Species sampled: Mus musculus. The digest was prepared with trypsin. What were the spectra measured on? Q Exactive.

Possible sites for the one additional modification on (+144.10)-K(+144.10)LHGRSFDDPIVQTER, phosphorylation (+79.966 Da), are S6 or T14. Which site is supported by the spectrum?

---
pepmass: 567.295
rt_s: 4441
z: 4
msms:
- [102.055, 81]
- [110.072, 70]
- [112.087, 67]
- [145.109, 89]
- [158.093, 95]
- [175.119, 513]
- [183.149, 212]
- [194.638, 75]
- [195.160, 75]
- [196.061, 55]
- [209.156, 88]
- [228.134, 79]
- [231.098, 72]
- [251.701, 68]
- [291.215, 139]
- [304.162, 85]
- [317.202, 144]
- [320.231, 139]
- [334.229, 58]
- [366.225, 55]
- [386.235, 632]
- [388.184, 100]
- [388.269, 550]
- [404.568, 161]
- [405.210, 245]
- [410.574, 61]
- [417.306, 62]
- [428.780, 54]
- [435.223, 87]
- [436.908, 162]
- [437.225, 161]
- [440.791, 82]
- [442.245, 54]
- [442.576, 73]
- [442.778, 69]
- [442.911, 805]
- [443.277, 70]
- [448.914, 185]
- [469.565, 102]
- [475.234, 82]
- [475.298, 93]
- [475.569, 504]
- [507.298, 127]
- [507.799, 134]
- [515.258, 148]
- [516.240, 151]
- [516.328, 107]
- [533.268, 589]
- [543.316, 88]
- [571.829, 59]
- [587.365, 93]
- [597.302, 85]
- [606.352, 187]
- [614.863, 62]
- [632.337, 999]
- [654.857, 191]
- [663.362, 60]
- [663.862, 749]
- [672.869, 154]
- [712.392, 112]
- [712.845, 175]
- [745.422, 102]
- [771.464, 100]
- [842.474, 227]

The modified site is S6, giving (+144.10)-K(+144.10)LHGRS(+79.97)FDDPIVQTER. On the basis of b9+++ at 475.569, y4+ at 533.268 and y5+ at 632.337, the site that fits is S6, not T14.

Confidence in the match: almost certain
Labelled peaks:
102.06,imm E
110.07,imm H
112.09,imm R-NH3
145.11,whole tag
158.09,y1-NH3+
175.12,y1+
209.16,b1++
228.13,internal-VQ
231.10,internal-TE
304.16,y2+
334.23,b3++
388.18,y3-NH3+
405.21,y3+
417.31,b1+
437.23,b8+++
440.79,b5++
475.30,b6-H3PO4++
475.57,b9+++
515.26,y4-H2O+
516.24,y4-NH3+
533.27,y4+
606.35,b8-H3PO4++
632.34,y5+
663.86,b9-H3PO4++
712.39,b10-H3PO4++
712.85,b9++
745.42,y6+
842.47,y7+